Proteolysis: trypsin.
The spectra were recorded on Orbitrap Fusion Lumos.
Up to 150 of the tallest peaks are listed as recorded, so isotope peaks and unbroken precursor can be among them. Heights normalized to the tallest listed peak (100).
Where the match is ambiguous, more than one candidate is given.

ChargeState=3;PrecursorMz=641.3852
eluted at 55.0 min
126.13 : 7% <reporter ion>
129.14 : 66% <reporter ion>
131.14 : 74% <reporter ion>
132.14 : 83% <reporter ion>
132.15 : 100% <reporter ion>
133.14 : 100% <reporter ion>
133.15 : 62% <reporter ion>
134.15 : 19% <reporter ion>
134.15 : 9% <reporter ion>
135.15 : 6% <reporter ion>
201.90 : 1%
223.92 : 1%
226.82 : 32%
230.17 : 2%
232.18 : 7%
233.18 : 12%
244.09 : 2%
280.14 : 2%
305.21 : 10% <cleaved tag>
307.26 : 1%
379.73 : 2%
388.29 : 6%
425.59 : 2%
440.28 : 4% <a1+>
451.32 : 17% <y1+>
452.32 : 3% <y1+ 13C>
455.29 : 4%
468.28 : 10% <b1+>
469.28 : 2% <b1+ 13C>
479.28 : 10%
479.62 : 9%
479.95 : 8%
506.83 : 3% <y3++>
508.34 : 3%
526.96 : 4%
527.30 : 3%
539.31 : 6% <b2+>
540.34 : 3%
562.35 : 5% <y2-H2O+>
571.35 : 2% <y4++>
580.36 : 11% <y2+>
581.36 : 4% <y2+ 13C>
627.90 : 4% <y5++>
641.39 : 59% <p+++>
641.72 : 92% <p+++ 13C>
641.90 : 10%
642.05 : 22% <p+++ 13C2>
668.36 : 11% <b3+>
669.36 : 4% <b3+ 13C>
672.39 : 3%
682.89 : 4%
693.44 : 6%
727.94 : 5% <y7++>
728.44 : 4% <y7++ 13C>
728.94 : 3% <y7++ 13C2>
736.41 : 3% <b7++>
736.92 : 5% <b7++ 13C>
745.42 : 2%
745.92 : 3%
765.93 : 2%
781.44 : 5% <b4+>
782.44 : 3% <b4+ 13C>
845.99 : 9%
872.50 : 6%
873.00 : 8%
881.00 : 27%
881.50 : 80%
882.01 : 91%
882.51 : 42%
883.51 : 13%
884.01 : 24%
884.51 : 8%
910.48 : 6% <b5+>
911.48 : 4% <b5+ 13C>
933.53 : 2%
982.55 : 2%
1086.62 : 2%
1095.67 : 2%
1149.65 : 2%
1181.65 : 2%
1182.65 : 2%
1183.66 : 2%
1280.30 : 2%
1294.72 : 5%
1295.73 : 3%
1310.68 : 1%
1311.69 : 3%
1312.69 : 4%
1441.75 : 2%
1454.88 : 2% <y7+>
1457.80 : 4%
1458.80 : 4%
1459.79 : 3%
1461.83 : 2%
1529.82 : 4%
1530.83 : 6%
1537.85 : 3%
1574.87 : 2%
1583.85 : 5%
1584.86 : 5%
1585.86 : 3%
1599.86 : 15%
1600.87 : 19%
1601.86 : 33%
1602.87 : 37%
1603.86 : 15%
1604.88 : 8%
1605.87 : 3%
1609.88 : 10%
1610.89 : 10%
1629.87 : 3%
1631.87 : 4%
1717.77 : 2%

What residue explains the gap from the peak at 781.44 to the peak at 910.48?
gap=129.04; residue=glutamate (E); residue mass=129.04

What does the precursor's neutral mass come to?
The m/z less the proton mass (1.00728), all multiplied by 3, is 1921.134 Da.

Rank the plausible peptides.
[+304.2071]-YAELEK[+304.2071]EK[+304.2071] (confident, 99%)